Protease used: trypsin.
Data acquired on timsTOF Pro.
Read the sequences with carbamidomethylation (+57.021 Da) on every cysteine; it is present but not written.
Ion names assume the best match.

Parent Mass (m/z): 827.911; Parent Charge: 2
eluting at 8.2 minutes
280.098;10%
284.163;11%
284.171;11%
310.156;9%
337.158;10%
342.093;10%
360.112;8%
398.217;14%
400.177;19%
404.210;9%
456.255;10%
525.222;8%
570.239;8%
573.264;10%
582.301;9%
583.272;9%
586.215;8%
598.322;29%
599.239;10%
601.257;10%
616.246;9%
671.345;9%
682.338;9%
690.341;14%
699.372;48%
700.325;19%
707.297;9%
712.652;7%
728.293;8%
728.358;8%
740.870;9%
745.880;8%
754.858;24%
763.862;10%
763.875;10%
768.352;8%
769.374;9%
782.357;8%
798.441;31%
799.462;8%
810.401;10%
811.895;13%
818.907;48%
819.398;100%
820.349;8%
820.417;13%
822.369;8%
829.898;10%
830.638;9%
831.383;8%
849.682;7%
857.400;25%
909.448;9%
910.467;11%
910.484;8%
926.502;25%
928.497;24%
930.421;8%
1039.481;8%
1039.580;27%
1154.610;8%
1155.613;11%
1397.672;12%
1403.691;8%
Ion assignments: y2 284.171 | y3 398.217 | y5 598.322 | y6 699.372 | y7 798.441 | y8 926.502 | y9 1039.580 | y10 1154.610 | y12 1397.672 | b5 616.246 | b7 857.400 | b13^2+ 754.858 | y6-NH3 682.338 | y12-H2O^2+ 690.341 | b5-NH3 599.239 | b9-H2O 1039.481 | b13-H2O^2+ 745.880 | prec-H2O^2+ 818.907 | prec-NH3^2+ 819.398 | y10 13C 1155.613
Top candidate: EKENDLQVTSLNHK
Conf.: 0.99
Modifications: none; Intensity explained: 52%; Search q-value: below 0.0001; Measured neutral mass: 1653.807 Da; Order not shown by the fragments: E1-K2, E3-N4, S10-L11